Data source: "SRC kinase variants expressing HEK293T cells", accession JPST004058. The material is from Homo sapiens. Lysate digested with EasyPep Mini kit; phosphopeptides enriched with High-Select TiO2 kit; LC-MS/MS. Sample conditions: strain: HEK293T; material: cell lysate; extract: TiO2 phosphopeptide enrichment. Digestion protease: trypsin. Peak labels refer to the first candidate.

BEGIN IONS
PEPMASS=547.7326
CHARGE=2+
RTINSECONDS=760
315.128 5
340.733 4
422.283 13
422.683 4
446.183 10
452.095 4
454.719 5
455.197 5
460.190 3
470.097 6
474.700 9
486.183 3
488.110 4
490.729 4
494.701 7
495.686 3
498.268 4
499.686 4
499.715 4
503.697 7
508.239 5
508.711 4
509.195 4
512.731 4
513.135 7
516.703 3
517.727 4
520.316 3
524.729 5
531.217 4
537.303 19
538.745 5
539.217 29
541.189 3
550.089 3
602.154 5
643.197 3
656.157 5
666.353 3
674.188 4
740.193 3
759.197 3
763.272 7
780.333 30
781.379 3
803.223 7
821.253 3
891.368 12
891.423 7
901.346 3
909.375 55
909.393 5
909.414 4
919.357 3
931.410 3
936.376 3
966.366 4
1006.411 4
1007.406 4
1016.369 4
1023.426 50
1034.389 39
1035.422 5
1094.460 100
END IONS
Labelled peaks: b3 (315.128) | y3 (422.283) | y6-H2O 2+ (446.183) | y6 2+ (455.197) | internal EY[+79.9663]D-H2O (470.097) | internal EY[+79.9663]D (488.110) | y7-NH3 2+ (503.697) | y4 (537.303) | prec-NH3 2+ (539.217) | internal NEY[+79.9663]D (602.154) | b5-NH3 (656.157) | y5 (780.333) | b6-NH3 (803.223) | y6-H2O (891.368) | y6 (909.375) | y7-NH3 (1006.411) | y7-NH3 13C (1007.406) | y7 (1023.426) | prec (1094.460)
Peptide: ANEY[+79.9663]DFKK
Conf.: 0.99
Cleavages seen: 5 of 7; Source protein: Nuclear pore complex protein Nup133 (NUP133, Q8WUM0); Species: Homo sapiens; Stretches of unproven order: F6-K8